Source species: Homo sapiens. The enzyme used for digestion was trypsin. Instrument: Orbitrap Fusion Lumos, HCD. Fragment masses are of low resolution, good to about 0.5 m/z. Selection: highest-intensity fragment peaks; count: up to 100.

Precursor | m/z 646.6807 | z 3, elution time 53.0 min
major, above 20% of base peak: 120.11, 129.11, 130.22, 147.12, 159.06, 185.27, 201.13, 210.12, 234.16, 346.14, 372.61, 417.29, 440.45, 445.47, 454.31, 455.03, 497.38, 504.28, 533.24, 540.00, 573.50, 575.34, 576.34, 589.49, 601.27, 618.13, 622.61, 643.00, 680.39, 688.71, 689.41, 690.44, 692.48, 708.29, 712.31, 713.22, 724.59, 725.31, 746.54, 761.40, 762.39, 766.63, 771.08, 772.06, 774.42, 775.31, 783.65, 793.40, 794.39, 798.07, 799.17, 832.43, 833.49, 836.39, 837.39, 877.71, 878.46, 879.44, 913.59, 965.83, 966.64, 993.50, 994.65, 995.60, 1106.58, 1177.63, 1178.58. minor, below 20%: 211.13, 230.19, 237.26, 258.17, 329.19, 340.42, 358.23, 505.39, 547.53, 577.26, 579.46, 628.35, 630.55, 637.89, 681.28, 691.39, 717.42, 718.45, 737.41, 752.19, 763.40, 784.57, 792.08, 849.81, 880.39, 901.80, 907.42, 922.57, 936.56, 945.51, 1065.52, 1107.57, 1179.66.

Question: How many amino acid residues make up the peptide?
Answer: 19 residues in total.

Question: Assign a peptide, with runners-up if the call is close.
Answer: LAVTTHGLPCLAWASAQAK - 99%

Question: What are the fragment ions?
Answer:
y1-H2O	129.11
y1	147.12
immonium W	159.06
b2	185.27
y3-NH3	329.19
y3	346.14
y4	417.29
b10 2+	497.38
y5	504.28
y5 iso1	505.39
y11 2+	573.50
y6	575.34
y6 iso1	576.34
b12 2+	589.49
b7	680.39
b7 iso1	681.28
y7	761.40
y7 iso1	762.39
b8	793.40
b8 iso1	794.39
y8	832.43
y8 iso1	833.49
y17 2+	877.71
y9	945.51
b10	993.50
b11	1106.58
b11 iso1	1107.57
b12	1177.63